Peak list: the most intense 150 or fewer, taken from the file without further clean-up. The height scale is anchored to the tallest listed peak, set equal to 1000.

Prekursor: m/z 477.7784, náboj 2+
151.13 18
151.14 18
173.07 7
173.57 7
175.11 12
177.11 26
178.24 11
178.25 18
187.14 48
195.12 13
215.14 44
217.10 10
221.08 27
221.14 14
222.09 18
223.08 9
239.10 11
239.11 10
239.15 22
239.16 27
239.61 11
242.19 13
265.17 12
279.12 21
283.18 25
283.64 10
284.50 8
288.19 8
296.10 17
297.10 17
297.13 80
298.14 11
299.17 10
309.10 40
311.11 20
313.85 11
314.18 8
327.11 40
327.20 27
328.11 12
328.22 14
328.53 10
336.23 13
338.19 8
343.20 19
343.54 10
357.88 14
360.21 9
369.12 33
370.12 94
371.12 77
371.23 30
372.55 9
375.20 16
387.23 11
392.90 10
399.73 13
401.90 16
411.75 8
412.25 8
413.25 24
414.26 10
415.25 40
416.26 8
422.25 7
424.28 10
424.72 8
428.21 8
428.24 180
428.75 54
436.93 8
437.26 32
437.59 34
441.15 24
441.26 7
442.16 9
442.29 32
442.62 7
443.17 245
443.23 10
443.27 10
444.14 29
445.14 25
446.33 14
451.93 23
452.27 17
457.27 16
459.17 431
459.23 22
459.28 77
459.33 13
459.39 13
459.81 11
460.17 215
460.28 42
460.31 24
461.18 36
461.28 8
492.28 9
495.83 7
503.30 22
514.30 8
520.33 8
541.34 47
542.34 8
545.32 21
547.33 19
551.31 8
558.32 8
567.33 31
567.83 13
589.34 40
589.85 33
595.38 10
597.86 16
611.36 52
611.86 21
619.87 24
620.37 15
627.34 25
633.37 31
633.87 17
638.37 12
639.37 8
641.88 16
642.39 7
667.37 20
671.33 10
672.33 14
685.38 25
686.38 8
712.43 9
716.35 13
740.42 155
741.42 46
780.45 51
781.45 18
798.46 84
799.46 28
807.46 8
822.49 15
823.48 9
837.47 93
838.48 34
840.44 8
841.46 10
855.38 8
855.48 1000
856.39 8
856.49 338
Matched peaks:
740.42 → b7+
837.47 → b8+
187.14 → a2+
741.42 → b7+ 13C
215.14 → b2+
415.25 → y4+
838.48 → b8+ 13C
627.34 → b6+
328.22 → b3+
712.43 → a7+
416.26 → y4+ 13C
Hits:
#1 TLIPDSLPV (prob. 0.85)
Error: -1.2 ppm
Bond coverage: 6 of 8
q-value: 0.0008
Protein: PHD finger protein 21B (PHF21B, Q96EK2)
Location: 76-84
Species: Homo sapiens
Neutral mass: 953.542 Da

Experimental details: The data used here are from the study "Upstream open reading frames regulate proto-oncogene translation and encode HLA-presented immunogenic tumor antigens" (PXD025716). The sample originates from Homo sapiens. Recorded for this sample: material: CD34-enriched hematopoietic progenitor cells from mobilized blood; clinical group: benign (no hematological malignancy); extract: HLA class I peptides (W6/32 immunoaffinity); method: nano-LC-MS/MS, Orbitrap Fusion Lumos, CID, positive. Keep in mind that nobody digested this sample with a protease before measuring it. Ions fragmented via CID.